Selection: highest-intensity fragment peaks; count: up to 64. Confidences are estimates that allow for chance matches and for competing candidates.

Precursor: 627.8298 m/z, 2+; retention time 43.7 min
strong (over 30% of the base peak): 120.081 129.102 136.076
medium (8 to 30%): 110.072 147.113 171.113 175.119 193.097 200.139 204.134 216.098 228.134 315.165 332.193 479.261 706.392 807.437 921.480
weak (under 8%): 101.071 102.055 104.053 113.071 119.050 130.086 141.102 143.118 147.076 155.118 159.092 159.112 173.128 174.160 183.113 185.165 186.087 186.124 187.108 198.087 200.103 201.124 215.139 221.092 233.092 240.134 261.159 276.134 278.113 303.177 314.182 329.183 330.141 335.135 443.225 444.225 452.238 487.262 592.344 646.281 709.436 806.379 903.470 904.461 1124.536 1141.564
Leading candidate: LGYNTNIFQGK
Match confidence: 99%
Runners-up: none
Modifications: none | Formula: C57H87N15O17 | Monoisotopic mass: 1253.6404 Da | Precursor error: +3.7 ppm | Share of listed intensity explained: 80% | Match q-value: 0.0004 | Measured neutral mass: 1253.645 Da
Annotated peaks:
101.07 → imm Q
120.08 → imm F
129.10 → y1-H2O
130.09 → y1-NH3
136.08 → imm Y
143.12 → a2
147.11 → y1
171.11 → b2
186.09 → int. QG
186.12 → y2-H2O
187.11 → y2-NH3
193.10 → int. GY-CO
198.09 → int. NT-H2O
200.14 → int. NI-CO
204.13 → y2
216.10 → int. NT
221.09 → int. GY
228.13 → int. NI
261.16 → int. IF
276.13 → int. FQ
278.11 → int. YN
314.18 → y3-H2O
315.17 → y3-NH3
329.18 → int. TNI
330.14 → int. NTN
332.19 → y3
335.14 → int. GYN
443.23 → int. NTNI
452.24 → y8-H2O++
479.26 → y4
592.34 → y5
646.28 → b6-NH3
706.39 → y6
807.44 → y7
903.47 → y8-H2O
904.46 → y8-NH3
921.48 → y8
1124.54 → y10-NH3
1141.56 → y10

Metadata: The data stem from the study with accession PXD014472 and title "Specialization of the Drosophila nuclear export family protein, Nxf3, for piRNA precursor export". The sample comes from Drosophila melanogaster. Digestion protease: trypsin. Fragmentation: HCD; instrument: Q Exactive HF.